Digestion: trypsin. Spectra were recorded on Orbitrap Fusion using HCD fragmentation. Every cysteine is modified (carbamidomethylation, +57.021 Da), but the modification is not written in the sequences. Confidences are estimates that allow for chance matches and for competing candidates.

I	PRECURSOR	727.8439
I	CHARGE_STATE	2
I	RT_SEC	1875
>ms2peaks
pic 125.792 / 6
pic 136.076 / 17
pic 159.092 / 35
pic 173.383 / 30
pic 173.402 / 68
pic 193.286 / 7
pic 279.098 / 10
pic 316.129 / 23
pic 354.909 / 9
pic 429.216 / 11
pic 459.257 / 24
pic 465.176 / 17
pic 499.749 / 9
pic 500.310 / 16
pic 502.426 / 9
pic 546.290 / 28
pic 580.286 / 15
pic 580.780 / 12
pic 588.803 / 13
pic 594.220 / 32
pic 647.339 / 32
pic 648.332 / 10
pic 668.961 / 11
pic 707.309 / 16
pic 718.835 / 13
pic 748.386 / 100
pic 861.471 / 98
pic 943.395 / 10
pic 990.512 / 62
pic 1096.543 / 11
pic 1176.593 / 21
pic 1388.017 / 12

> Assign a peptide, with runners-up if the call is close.
#1 YDWELTTSPSGAK (very high)

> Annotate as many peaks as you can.
459.257 y5 | 546.290 y6 | 647.339 y7 | 748.386 y8 | 861.471 y9 | 990.512 y10 | 1176.593 y11 | 588.803 y11++ | 279.098 b2 | 465.176 b3 | 594.220 b4 | 707.309 b5 | 580.286 y11-NH3++ | 718.835 p-H2O++ | 316.129 int WE | 429.216 int WEL | 136.076 imm Y | 159.092 imm W

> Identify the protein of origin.
Catalase-peroxidase (katG, A0A0D8FQQ1), residues 331 to 343.